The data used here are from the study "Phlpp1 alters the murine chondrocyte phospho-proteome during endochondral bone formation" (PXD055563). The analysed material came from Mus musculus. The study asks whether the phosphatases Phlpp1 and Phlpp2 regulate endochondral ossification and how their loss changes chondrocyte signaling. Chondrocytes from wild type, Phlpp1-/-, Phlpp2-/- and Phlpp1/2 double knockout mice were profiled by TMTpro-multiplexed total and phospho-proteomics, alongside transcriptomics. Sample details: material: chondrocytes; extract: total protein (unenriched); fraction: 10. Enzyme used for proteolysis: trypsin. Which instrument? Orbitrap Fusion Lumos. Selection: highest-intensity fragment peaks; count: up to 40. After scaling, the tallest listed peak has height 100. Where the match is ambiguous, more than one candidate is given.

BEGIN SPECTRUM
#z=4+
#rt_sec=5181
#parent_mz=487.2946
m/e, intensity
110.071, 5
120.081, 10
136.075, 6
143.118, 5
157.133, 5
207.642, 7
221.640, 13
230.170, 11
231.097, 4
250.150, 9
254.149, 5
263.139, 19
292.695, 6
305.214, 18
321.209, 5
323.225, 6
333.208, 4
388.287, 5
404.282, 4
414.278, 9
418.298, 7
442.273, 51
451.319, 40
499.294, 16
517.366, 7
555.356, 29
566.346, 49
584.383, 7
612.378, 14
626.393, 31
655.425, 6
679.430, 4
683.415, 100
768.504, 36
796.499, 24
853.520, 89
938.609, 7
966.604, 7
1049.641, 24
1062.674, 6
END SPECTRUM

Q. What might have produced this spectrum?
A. [+304.2071]-HLAGLGLTEAIDK[+304.2071] (prob. 0.99)

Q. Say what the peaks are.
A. 451.32 y1+ | 566.35 y2+ | 679.43 y3+ | 442.27 b1+ | 221.64 b1++ | 555.36 b2+ | 626.39 b3+ | 683.42 b4+ | 796.50 b5+ | 853.52 b6+ | 966.60 b7+ | 333.21 b4-H2O++ | 1049.64 b8-H2O+ | 414.28 a1+ | 768.50 a5+ | 938.61 a7+ | 231.10 TE internal | 110.07 Imm-H | 305.21 intact tag

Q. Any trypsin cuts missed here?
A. There are none.

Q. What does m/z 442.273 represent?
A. Peak m/z 442.273 -> b1+: the first residue (H), charge 1+.

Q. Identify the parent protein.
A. Serpin H1 (Serpinh1, P19324), residues 319 to 331.